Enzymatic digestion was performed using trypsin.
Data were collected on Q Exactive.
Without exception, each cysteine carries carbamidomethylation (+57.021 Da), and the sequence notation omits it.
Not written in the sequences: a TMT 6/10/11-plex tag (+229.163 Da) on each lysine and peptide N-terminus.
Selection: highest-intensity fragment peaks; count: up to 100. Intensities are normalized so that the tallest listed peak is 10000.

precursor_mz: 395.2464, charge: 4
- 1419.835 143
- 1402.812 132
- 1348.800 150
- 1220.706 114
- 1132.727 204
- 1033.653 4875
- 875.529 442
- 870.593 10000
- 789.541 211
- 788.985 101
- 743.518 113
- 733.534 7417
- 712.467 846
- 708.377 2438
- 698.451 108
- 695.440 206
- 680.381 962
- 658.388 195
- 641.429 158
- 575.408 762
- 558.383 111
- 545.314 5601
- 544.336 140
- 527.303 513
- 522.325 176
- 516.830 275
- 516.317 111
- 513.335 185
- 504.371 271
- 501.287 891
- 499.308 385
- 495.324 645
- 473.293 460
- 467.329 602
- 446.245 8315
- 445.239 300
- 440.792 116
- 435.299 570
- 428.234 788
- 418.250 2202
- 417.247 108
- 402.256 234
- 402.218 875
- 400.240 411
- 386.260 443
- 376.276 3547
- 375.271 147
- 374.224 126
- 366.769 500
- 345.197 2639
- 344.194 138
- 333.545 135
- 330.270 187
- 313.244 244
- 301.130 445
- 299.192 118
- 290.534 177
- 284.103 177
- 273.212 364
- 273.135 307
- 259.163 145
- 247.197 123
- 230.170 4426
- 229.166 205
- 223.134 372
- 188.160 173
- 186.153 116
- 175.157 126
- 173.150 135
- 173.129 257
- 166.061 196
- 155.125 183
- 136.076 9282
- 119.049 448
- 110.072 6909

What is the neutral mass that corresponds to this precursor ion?
1576.956 Da, obtained as 4 × (m/z − 1.00728).

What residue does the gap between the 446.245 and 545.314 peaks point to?
It works out to 99.069, which fits valine (V) (residue mass 99.068).

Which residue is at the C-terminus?
Lysine (K).

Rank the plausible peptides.
DTVYHKK - 0.99

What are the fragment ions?
110.07 is imm. H | 136.08 is imm. Y | 230.17 is tag ion | 273.14 is YH-CO internal | 301.13 is YH internal | 345.20 is b1+ | 376.28 is y1+ | 418.25 is a2+ | 428.23 is b2-H2O+ | 446.25 is b2+ | 467.33 is HK-CO internal | 495.32 is HK internal | 527.30 is b3-H2O+ | 545.31 is b3+ | 658.39 is YHK internal | 680.38 is a4+ | 708.38 is b4+ | 733.53 is y2+ | 870.59 is y3+ | 1033.65 is y4+ | 1132.73 is y5+

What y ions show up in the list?
y1, y2, y3, y4 and y5.

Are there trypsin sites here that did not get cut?
The count is 1, after K6.

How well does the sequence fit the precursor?
The m/z should be 395.2459 in theory, so the error is +1.2 ppm.